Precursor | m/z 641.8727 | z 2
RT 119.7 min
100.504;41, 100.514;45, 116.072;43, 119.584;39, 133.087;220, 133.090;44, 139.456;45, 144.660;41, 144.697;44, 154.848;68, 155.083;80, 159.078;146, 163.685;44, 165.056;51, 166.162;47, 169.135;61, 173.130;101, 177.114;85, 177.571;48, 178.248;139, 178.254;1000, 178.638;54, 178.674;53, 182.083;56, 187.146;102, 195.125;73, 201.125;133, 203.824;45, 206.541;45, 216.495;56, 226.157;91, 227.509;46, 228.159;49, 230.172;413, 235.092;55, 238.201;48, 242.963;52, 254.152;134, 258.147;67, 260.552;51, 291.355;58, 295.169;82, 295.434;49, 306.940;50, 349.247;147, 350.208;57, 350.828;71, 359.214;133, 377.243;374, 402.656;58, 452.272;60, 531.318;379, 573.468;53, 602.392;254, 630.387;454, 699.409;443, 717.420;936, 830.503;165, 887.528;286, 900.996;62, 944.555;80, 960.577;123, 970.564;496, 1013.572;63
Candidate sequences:
1. (tmt)-FPGVSLGTIY, 99%
Elemental formula: C59[13C]4H96N11[15N]O16; Monoisotopic mass: 1281.7172 Da; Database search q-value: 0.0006; Organism: Desulfitobacterium hafniense; Observed mass: 1281.731 Da; Peptide ends: one end was not made by the enzyme
Explained peaks: internal PG (155.083) | internal GT (159.078) | internal SL-CO (173.130) | y1 (182.083) | internal SL (201.125) | intact tag (230.172) | internal PGV (254.152) | internal SLG (258.147) | y2 (295.169) | a1 (349.247) | b1 (377.243) | b3 (531.318) | a4 (602.392) | b4 (630.387) | b5-H2O (699.409) | b5 (717.420) | b6 (830.503) | b7 (887.528) | b8-H2O (970.564)

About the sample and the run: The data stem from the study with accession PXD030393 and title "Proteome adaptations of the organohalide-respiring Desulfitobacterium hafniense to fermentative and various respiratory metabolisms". Taxon: Desulfitobacterium hafniense DCB-2. Experimental condition: strain: DCB-2; material: cells; extract: OFF-Gel peptide fraction; fraction: 05. Cleaved with trypsin. Acquisition: HCD on Orbitrap Fusion Lumos.